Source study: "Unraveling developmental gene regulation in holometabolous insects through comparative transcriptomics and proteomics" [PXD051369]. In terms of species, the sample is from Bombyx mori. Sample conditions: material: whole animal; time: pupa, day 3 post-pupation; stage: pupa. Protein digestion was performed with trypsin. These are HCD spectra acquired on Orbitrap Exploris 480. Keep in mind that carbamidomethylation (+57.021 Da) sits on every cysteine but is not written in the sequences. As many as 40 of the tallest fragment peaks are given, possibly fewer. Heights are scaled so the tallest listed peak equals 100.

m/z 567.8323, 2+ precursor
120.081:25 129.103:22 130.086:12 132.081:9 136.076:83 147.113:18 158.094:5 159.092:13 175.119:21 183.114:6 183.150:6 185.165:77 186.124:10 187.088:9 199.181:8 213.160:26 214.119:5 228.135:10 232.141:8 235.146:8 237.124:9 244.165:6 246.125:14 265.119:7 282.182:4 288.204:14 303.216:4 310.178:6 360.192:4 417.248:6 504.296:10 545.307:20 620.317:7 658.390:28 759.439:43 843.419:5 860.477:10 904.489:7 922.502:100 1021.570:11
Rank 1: LVYTLQELR, probability 0.99
Formula: C52H87N13O15; Mass error: +4.9 ppm; Share of listed intensity explained: 66%; From protein: Cytoplasmic dynein 1 intermediate chain (101741734, A0A8R2LX95); Protein positions: 661-669; Taxon: Bombyx mori; Order not shown by the fragments: none
Fragment annotation:
136.076 imm. Y
158.094 y1-NH3
175.119 y1
185.165 a2
213.160 b2
237.124 int YT-CO
265.119 int YT
288.204 y2
417.248 y3
545.307 y4
658.390 y5
759.439 y6
904.489 y7-H2O
922.502 y7
1021.570 y8